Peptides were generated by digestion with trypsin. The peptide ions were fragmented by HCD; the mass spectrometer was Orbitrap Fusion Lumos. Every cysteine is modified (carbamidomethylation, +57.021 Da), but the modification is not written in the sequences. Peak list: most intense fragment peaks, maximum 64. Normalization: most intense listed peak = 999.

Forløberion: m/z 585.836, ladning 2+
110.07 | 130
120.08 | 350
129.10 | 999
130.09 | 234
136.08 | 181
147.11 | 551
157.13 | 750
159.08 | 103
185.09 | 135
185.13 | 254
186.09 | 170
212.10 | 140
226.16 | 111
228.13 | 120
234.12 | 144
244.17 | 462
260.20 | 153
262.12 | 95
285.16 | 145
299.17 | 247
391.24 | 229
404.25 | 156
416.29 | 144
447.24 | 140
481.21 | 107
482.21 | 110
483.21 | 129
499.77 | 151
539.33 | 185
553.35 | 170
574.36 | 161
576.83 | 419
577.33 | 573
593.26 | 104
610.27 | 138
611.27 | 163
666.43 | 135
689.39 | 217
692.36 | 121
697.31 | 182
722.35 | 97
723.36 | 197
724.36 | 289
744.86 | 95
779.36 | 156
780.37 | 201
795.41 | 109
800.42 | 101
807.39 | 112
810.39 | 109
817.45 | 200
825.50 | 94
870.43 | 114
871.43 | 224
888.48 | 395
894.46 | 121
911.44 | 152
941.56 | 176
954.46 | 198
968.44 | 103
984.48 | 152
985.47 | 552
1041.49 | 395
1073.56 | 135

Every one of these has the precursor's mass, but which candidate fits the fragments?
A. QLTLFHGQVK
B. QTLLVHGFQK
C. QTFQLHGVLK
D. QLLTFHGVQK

Answer: C
Ion matches (b and y): 1 for A, 2 for B, 6 for C and 1 for D.

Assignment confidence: almost certain
Peak identities:
m/z 147.11: y1
m/z 260.20: y2
m/z 416.29: y4
m/z 553.35: y5
m/z 666.43: y6
m/z 941.56: y8
m/z 129.10: y1-H2O
m/z 130.09: y1-NH3
m/z 212.10: b2-H2O
m/z 894.46: b8-NH3
m/z 447.24: b8-H2O++
m/z 576.83: precursor-H2O++
m/z 577.33: precursor-NH3++
m/z 110.07: imm. H
m/z 120.08: imm. F